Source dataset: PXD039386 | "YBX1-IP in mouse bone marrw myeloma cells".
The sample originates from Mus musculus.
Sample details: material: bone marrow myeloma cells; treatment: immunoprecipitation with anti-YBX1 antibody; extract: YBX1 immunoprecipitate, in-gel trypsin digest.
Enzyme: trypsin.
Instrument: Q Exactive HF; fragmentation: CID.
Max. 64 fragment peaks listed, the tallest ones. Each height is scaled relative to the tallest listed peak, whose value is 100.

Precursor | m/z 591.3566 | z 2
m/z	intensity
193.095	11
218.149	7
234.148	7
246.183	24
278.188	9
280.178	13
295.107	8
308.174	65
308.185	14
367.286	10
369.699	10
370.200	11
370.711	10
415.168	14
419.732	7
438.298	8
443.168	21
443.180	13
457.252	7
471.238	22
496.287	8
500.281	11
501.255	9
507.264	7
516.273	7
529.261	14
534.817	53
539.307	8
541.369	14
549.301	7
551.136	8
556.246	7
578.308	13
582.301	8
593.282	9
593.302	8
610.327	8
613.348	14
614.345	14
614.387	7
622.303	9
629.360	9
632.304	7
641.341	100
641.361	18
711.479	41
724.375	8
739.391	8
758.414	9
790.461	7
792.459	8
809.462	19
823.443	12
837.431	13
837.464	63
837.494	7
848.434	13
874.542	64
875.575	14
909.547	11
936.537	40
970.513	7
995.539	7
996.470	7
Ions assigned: 246.183: y2, 541.369: y5, 711.479: y7, 874.542: y8, 534.817: y9^2, 308.174: b2, 471.238: b3, 641.341: b5, 369.699: b6^2, 837.464: b7, 936.537: b8, 280.178: a2, 613.348: a5
Rank 1: LH(cam)YGLPVVVK
Confidence: 0.75
Other contenders: none of these, probability 0.25
Neutral mass: 1180.699 Da